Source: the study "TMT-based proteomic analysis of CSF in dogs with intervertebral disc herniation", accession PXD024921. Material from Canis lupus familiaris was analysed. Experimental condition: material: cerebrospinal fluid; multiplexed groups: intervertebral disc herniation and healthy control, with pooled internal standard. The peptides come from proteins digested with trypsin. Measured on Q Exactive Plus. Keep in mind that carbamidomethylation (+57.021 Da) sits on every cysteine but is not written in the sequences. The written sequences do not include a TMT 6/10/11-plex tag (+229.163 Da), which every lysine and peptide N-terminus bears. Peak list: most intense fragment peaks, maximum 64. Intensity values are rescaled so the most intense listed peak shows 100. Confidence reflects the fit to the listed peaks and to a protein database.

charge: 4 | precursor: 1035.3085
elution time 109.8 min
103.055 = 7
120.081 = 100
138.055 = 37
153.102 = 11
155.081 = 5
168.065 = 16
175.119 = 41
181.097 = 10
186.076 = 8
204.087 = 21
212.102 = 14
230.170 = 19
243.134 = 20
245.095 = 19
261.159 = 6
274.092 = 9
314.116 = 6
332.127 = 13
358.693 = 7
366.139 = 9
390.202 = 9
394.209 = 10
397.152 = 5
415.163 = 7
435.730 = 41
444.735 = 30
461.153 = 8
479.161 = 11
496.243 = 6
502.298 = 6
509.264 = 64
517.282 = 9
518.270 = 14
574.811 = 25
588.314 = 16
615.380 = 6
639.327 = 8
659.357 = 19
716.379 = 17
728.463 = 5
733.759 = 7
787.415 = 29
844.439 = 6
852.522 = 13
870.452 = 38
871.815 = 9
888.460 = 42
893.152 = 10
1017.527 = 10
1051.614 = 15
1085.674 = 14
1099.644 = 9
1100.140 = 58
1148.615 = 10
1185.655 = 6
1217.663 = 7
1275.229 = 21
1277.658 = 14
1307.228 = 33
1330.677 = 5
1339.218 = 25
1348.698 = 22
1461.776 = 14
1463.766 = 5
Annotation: 120.08 -> imm F | 175.12 -> y(1) | 230.17 -> intact tag | 243.13 -> int LE | 245.10 -> int PM[Oxidation] | 261.16 -> int FL | 314.12 -> int PM[Oxidation]S-H2O | 332.13 -> int PM[Oxidation]S | 390.20 -> int FLE | 479.16 -> int PM[Oxidation]SM[Oxidation] | 496.24 -> int PPSVD | 502.30 -> y(4) | 517.28 -> b(3) | 588.31 -> b(4) | 615.38 -> y(5) | 659.36 -> b(5) | 716.38 -> b(6) | 728.46 -> y(6) | 733.76 -> y(17)+++ | 787.42 -> b(7) | 852.52 -> y(12)++ | 870.45 -> b(8)-H2O | 888.46 -> b(8) | 893.15 -> y(21)+++ | 1017.53 -> b(9)-H2O | 1051.61 -> y(16)++ | 1085.67 -> y(9) | 1100.14 -> y(17)++ | 1148.62 -> b(10) | 1277.66 -> b(11) | 1307.23 -> y(21)-CH4SO++ | 1330.68 -> b(12)-H2O | 1339.22 -> y(21)++ | 1348.70 -> b(12) | 1461.78 -> b(13)
Rank 1: GTEAAGATFLEAIPM[Oxidation]SM[Oxidation]PPSVDFNKPFLIIIVDR, 0.98
Theoretical neutral mass: 4137.1936 Da | Intensity explained: 61% | Precursor neutral mass: 4137.205 Da | Order not fixed by the main ion series: G1-E3, F9-L10, P14-M17, P19-D22, F23-K25, P26-L28, I31-D33